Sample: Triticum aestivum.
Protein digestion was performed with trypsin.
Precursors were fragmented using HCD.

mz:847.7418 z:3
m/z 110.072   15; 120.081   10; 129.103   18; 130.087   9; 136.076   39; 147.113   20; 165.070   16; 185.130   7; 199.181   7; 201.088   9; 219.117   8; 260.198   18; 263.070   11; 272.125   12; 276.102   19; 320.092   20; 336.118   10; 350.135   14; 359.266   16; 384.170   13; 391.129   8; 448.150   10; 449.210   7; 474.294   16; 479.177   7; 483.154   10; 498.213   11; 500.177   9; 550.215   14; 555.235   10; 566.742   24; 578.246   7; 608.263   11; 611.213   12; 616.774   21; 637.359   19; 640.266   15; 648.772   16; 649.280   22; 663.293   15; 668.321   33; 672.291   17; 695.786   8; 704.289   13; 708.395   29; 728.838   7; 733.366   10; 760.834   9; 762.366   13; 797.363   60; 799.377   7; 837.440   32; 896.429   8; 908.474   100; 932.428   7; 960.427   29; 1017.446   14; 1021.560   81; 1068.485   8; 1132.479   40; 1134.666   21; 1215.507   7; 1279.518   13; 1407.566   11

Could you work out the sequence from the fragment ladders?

With a charge of 3+, the precursor at m/z 847.7418 amounts to 2540.204 Da as a neutral molecule.

The y series goes from the C-terminus, and its starting value is water plus a proton (19.018):
y1 147.113: +128.095 = K
y2 260.198: +113.085 = L/I
y3 359.266: +99.068 = V
y4 474.294: +115.028 = D
y5 637.359: +163.065 = Y
y6 708.395: +71.036 = A
y7 837.440: +129.045 = E
y8 908.474: +71.034 = A
y9 1021.560: +113.086 = L/I
Beyond the last y ion, up to the whole peptide (MH+): 1519.65 = a gap, not read here

b series read N-terminus first; origin at a proton (1.007):
b? 384.170: +383.163 = a gap, not read here
b? 498.213: +114.043 = N
b? 555.235: +57.022 = G
b? 668.321: +113.086 = L/I
b? 797.363: +129.042 = E
b? 960.427: +163.064 = Y
b? 1017.446: +57.019 = G
b? 1132.479: +115.033 = D
b? 1279.518: +147.039 = M(+15.99)
b? 1407.566: +128.048 = Q

From b 1407.566, y 1021.560 and the neutral mass: 113.09 = L/I

These singly charged ions give only part of the sequence: <gap 383.163>NGLEYGDM[Oxidation]QLLAEAYDVLK. Each L may be isoleucine.

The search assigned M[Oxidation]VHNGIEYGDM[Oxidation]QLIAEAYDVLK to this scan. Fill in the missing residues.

383.163: M[Oxidation]VH, 383.163 by calculation
Total: 2540.193 Da calculated, 2540.204 Da from the precursor.

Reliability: almost certain, 99%
Peak identities:
147.113: y(1)
260.198: y(2)
359.266: y(3)
474.294: y(4)
637.359: y(5)
708.395: y(6)
837.440: y(7)
908.474: y(8)
1021.560: y(9)
384.170: b(3)
498.213: b(4)
555.235: b(5)
668.321: b(6)
797.363: b(7)
960.427: b(8)
1017.446: b(9)
1132.479: b(10)
566.742: b(10)^2
1279.518: b(11)
640.266: b(11)^2
1407.566: b(12)
704.289: b(12)^2
760.834: b(13)^2
129.103: y(1)-H2O
130.087: y(1)-NH3
733.366: b(7)-CH4SO
896.429: b(8)-CH4SO
1068.485: b(10)-CH4SO
1215.507: b(11)-CH4SO
219.117: a(2)
932.428: a(8)
185.130: int(IA)
201.088: int(AE)
263.070: int(DM[Oxidation])
272.125: int(AEA)
276.102: int(M[Oxidation]Q)
320.092: int(GDM[Oxidation])
336.118: int(YGD)
350.135: int(EYG)
391.129: int(DM[Oxidation]Q)
448.150: int(GDM[Oxidation]Q)
479.177: int(EAYD)
483.154: int(YGDM[Oxidation])
110.072: immonium H
136.076: immonium Y